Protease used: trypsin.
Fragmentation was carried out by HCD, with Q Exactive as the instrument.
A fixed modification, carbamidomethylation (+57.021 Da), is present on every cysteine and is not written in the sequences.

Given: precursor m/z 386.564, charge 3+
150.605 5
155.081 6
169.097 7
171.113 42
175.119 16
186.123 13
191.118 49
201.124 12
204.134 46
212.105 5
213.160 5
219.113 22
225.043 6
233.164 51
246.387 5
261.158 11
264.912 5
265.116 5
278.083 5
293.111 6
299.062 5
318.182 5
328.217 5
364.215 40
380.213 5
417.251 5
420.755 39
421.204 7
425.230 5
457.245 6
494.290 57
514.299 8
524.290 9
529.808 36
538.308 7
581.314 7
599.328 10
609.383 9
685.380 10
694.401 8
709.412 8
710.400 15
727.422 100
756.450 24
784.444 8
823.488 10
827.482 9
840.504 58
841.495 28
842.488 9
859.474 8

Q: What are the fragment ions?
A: y7 (727.422); y8 (840.504); y9^2+ (494.290); int. FI-CO (233.164); int. AF-CO (191.118); y2 (204.134); b2 (171.113); y7^2+ (364.215); y8^2+ (420.755); y10^2+ (529.808); int. AF (219.113); y7-NH3 (710.400); y2-H2O (186.123); int. FI (261.158); y5 (514.299); int. PN (212.105); b3 (318.182); y4 (417.251)

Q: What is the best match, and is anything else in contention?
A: VAFIGRPNVGK (near certain, 99%)

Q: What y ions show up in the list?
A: y2, y4, y5, y7, y8, y9 and y10.

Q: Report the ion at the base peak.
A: That's y7 at m/z 727.422, in other words the last 7 residues (GRPNVGK), charge 1+.